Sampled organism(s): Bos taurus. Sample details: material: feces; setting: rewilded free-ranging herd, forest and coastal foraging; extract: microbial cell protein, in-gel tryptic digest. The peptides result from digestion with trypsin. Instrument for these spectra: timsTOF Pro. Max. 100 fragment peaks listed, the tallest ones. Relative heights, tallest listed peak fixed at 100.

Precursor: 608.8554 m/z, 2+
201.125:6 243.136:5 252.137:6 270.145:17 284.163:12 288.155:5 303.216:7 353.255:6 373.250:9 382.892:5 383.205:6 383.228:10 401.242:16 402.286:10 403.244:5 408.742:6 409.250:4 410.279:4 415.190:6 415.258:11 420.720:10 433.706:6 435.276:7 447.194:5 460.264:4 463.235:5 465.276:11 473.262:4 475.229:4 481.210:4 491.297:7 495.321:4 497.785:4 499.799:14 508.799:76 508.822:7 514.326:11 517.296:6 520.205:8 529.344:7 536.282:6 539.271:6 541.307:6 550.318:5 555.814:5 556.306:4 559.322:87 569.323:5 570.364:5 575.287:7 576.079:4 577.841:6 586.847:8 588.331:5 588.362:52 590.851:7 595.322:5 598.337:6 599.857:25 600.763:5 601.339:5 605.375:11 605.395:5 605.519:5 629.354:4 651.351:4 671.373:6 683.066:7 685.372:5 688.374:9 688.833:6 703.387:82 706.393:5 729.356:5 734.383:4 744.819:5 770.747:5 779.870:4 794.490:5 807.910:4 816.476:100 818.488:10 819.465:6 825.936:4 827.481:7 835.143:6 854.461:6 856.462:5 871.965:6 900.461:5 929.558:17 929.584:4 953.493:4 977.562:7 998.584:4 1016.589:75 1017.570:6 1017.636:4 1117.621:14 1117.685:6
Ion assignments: 201.125 -> b2; 270.145 -> b3-H2O; 288.155 -> b3; 303.216 -> y2; 383.228 -> b4-H2O; 401.242 -> b4; 402.286 -> y3; 408.742 -> y6++; 415.258 -> int(TSIL); 465.276 -> y7++; 499.799 -> y8-H2O++; 508.799 -> y8++; 514.326 -> b5; 550.318 -> y9-H2O++; 559.322 -> y9++; 588.362 -> y4; 599.857 -> precursor-H2O++; 629.354 -> b6; 685.372 -> y5-H2O; 703.387 -> y5; 816.476 -> y6; 929.558 -> y7; 998.584 -> y8-H2O; 1016.589 -> y8; 1117.621 -> y9
Assignment: VTSILDWVRK
Match confidence: confident
Modified residues: none
Molecular formula: C56H93N15O15
Theoretical neutral mass: 1215.6976 Da
Precursor mass error: -1.1 ppm
Intensity explained: 61%
Species: Bos taurus
Order taken from the database: R9-K10